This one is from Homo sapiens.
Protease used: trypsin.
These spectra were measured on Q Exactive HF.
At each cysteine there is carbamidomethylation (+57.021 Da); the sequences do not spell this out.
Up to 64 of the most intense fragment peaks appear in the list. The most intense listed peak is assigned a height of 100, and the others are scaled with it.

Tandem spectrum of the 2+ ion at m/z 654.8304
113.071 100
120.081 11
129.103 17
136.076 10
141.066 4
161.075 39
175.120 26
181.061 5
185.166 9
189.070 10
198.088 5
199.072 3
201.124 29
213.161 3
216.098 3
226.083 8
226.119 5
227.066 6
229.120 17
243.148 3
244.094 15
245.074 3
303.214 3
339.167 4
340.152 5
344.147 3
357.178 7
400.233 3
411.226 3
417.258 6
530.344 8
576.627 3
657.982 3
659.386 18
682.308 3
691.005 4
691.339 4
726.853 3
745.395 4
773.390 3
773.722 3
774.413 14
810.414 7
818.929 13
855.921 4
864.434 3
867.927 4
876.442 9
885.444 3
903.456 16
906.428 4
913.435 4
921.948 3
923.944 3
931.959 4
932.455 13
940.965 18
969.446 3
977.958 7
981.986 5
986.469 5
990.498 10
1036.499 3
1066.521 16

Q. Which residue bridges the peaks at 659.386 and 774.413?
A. They sit 115.027 apart, and that matches aspartate (D) (residue mass 115.027).

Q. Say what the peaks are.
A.
136.076 Y immonium
175.120 y1
226.119 b2-NH3
243.148 b2
303.214 y2
339.167 int EIN-H2O
357.178 int EIN
400.233 y3-NH3
417.258 y3
530.344 y4
659.386 y5
774.413 y6
885.444 y7-H2O
903.456 y7
1066.521 y8

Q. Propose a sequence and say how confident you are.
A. NKYEDEINKR (99%)

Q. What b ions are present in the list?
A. b2.

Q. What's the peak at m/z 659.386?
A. The signal at m/z 659.386 is annotated y5: the last 5 residues (EINKR), charge 1+.